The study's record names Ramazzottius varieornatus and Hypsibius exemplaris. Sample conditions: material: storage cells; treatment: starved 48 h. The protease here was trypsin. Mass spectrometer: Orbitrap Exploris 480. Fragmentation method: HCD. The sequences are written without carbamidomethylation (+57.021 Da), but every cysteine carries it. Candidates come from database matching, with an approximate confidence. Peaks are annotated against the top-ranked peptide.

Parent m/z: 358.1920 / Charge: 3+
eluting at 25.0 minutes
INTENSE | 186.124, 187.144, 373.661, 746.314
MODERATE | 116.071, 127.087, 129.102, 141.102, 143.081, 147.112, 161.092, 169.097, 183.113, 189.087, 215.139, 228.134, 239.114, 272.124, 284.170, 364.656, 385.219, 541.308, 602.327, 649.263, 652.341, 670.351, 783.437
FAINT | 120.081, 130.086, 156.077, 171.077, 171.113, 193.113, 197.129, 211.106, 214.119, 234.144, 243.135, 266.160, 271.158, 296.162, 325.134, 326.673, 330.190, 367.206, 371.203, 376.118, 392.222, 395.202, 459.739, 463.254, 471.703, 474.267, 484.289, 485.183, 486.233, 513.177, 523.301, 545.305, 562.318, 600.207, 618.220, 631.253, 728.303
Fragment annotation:
147.112 y1 +K
284.170 y2 +H
385.219 y3 +T
193.113 y3++
484.289 y4 +V
541.308 y5 +G
271.158 y5++
670.351 y6 +E
783.437 y7 +L
392.222 y7++
189.087 b2 +TS
129.102 y1-H2O
130.086 y1-NH3
266.160 y2-H2O
367.206 y3-H2O
523.301 y5-H2O
652.341 y6-H2O
326.673 y6-H2O++
171.077 b2-H2O
272.124 b3-H2O
161.092 a2
395.202 int(GVTH)
Peptide call: TSTLEGVTHK (prob. 99%)
Mods: none; Elemental formula: C45H77N13O17; Theoretical neutral mass: 1071.5560 Da; Error: -1.7 ppm; Explained intensity: 33%; Bonds covered: 8 of 9; Protein's organism: Ramazzottius varieornatus